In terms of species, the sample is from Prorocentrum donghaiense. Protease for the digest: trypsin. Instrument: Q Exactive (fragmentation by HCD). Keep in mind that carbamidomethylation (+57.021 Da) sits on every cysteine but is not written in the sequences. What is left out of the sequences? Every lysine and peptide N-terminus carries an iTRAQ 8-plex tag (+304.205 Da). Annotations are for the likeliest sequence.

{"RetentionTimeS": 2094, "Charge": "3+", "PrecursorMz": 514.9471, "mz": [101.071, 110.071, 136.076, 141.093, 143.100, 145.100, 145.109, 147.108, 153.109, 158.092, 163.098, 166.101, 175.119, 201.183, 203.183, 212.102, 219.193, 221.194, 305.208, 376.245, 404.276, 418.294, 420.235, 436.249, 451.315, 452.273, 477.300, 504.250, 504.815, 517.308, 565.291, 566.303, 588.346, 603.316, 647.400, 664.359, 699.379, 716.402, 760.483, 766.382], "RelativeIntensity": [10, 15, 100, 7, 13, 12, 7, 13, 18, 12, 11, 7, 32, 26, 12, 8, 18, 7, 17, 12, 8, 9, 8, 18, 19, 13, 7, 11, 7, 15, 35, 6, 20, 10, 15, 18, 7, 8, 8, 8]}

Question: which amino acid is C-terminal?
The residue is arginine (R).

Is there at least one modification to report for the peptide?
No modifications to list.

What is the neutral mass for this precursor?
1541.819 Da, calculated as (m/z − 1.00728) × 3.

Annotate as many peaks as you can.
175.119 y1 +R, 517.308 y5, 588.346 y6 +A, 716.402 y7 +Q, 436.249 b1 +M, 565.291 b2 +E, 664.359 b3 +V, 158.092 y1-NH3, 699.379 y7-NH3, 101.071 Q immonium, 136.076 Y immonium

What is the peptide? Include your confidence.
MEVYQAGTALR (confidence 0.99)

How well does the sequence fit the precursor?
The calculated value is m/z 514.9466, and the resulting error is +1.0 ppm.

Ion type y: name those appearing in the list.
y1, y5, y6 and y7.

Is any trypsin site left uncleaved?
The peptide contains none.